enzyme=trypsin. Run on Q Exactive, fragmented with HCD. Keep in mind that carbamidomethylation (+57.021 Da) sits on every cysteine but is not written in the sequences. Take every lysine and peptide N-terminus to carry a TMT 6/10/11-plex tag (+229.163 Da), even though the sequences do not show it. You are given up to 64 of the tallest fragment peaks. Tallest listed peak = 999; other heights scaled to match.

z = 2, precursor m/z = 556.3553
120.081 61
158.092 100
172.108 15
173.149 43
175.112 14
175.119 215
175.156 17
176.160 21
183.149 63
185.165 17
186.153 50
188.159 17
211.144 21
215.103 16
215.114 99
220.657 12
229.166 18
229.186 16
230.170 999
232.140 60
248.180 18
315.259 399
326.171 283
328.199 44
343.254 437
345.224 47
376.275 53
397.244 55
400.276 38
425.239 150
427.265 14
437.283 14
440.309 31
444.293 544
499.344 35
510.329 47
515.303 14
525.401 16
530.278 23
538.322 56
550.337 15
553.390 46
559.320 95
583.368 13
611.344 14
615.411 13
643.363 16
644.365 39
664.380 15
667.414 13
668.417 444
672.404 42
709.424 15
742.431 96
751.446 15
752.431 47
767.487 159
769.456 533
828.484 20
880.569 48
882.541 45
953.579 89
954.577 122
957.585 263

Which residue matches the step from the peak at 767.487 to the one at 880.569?
The residue matching the gap of 113.082 is leucine or isoleucine (L/I), residue mass 113.084.

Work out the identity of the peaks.
158.092 y1-NH3
175.119 y1
183.149 int. PL-CO
211.144 int. PL
215.103 int. DV
215.114 y2-NH3
230.170 cleaved tag
232.140 y2
315.259 a1
326.171 int. PLD
328.199 y3-NH3
343.254 b1
345.224 y3
425.239 int. PLDV
427.265 y4-NH3
440.309 b2
444.293 y4
525.401 a3
538.322 int. PLDVL
553.390 b3
559.320 y5
668.417 b4
672.404 y6
751.446 y7-H2O
752.431 y7-NH3
767.487 b5
769.456 y7
880.569 b6

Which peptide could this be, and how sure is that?
LPLDVLGR
How sure: confident

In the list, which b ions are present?
b1, b2, b3, b4, b5 and b6.

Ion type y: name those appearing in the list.
y1, y2, y3, y4, y5, y6 and y7.

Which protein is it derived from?
Epidermal growth factor receptor substrate 15-like 1 (EPS15L1, Q9UBC2), residues 159 to 166.